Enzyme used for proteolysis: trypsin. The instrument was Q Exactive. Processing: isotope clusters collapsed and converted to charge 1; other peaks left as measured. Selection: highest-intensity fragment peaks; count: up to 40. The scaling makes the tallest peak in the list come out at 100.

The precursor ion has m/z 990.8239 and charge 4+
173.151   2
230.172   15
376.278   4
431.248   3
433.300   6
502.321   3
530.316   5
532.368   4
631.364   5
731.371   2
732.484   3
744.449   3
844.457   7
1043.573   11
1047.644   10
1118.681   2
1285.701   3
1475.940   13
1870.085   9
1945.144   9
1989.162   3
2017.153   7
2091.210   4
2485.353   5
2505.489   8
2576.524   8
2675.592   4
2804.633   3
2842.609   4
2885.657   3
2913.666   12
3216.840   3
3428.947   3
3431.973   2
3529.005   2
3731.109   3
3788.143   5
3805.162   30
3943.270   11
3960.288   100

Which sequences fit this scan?
(tmt)-SNVTLGGNAIEVAGK(tmt)FPQAGDK(tmt)APAFSLVGK(tmt) [99%]

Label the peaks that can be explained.
cleaved tag (230.172), y1 (376.278), b2 (431.248), y2 (433.300), a3 (502.321), b3 (530.316), y3 (532.368), b4 (631.364), y5 (732.484), b5 (744.449), b9 (1043.573), y8 (1047.644), y9 (1118.681), b11 (1285.701), y10 (1475.940), b15 (1870.085), a16 (1989.162), b16 (2017.153), y16 (2091.210), b21 (2485.353), y18 (2505.489), y19 (2576.524), y20 (2675.592), y21 (2804.633), b22 (2842.609), a23 (2885.657), b23 (2913.666), y26 (3216.840), b28 (3428.947), p (3960.288)